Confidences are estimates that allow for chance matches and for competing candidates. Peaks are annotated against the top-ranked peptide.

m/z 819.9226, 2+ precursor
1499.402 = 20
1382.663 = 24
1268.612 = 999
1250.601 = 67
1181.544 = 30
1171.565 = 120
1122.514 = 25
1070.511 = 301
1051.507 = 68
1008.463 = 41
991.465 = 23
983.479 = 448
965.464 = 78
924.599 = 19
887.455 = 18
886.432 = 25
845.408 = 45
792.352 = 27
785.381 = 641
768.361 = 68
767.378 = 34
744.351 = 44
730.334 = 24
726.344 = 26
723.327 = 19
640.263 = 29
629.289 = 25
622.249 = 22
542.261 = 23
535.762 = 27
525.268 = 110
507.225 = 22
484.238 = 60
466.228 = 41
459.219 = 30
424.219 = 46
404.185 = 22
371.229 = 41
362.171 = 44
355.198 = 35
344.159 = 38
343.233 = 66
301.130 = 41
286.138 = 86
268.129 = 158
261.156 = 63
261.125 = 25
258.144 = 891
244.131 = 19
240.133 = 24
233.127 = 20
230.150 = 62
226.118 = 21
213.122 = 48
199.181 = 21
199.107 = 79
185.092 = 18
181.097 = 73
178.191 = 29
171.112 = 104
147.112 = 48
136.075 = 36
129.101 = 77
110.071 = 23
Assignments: 147.11 y1; 261.16 y2; 424.22 y3; 525.27 y4; 785.38 y6; 886.43 y7; 983.48 y8; 1070.51 y9; 535.76 y9^2; 1171.57 y10; 1268.61 y11; 258.14 b3; 371.23 b4; 129.10 y1-H2O; 244.13 y2-NH3; 767.38 y6-H2O; 768.36 y6-NH3; 965.46 y8-H2O; 1250.60 y11-H2O; 240.13 b3-H2O; 230.15 a3; 343.23 a4; 171.11 internal GI; 181.10 internal PT-H2O; 185.09 internal SP; 199.11 internal PT; 233.13 internal PY-CO; 261.13 internal PY; 268.13 internal PTS-H2O; 286.14 internal PTS; 344.16 internal TPY-H2O; 362.17 internal TPY; 484.24 internal PTSPT; 136.08 imm Y
Top hit: SGIIPTSPTPYTYNK
Probability correct: 0.99
Mods: none
Monoisotopic mass: 1637.8301 Da
Neutral mass: 1637.831 Da

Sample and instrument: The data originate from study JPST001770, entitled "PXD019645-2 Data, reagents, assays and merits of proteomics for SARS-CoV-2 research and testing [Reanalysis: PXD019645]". Protease for the digest: trypsin. The instrument in this experiment was Orbitrap Fusion Lumos.